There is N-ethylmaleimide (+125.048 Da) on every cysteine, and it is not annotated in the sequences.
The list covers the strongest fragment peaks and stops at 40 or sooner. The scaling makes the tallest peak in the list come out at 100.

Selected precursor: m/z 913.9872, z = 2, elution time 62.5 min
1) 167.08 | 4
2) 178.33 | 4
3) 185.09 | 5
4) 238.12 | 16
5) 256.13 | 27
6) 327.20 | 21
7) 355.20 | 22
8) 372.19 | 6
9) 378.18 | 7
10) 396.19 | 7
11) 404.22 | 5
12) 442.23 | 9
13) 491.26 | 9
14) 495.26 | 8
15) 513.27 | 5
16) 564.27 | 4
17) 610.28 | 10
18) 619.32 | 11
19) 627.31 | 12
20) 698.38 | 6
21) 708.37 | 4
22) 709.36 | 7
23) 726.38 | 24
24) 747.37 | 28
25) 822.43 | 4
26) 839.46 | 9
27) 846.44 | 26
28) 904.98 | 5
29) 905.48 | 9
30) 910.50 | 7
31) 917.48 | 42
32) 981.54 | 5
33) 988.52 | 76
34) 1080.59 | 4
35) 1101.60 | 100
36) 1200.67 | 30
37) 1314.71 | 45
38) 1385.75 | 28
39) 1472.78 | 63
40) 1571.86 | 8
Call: PSAVSANVLAAVQQSGATR
Confidence in the match: 99%
Lower-ranked matches: none in contention
PTMs: none
Molecular formula: C76H131N25O27
Theoretical neutral mass: 1825.9646 Da
Error: -2.6 ppm
Share of listed intensity explained: 97%
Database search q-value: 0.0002
Measured neutral mass: 1825.960 Da
Interpreted peaks: 1101.60 (y11); 988.52 (y10); 1472.78 (y15); 1314.71 (y13); 917.48 (y9); 1200.67 (y12); 1385.75 (y14); 747.37 (y7); 256.13 (b3); 846.44 (y8); 726.38 (b8); 355.20 (b4); 327.20 (a4); 238.12 (b3-H2O); 627.31 (b7); 619.32 (y6); 610.28 (b7-NH3); 905.48 (prec-NH3^2); 491.26 (y5); 442.23 (b5); 839.46 (b9); 1571.86 (y16); 495.26 (b6-H2O); 910.50 (b10); 709.36 (b8-NH3); 698.38 (a8); 372.19 (VSAN internal); 904.98 (prec-H2O^2); 404.22 (y4); 513.27 (b6); 981.54 (b11); 185.09 (b2); 708.37 (b8-H2O); 167.08 (b2-H2O); 822.43 (b9-NH3); 1080.59 (b12)

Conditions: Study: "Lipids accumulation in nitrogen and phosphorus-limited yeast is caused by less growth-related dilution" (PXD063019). The study's record names Yarrowia lipolytica and Rhodotorula toruloides. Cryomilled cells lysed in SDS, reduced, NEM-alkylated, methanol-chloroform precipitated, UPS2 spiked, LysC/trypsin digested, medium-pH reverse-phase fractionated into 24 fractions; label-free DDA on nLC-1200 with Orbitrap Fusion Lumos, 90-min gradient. The sample: strain: IFO0880; material: cells; method: label-free data-dependent acquisition, Orbitrap Fusion Lumos. The proteins had been digested by trypsin. Tandem mass spectra were obtained by HCD.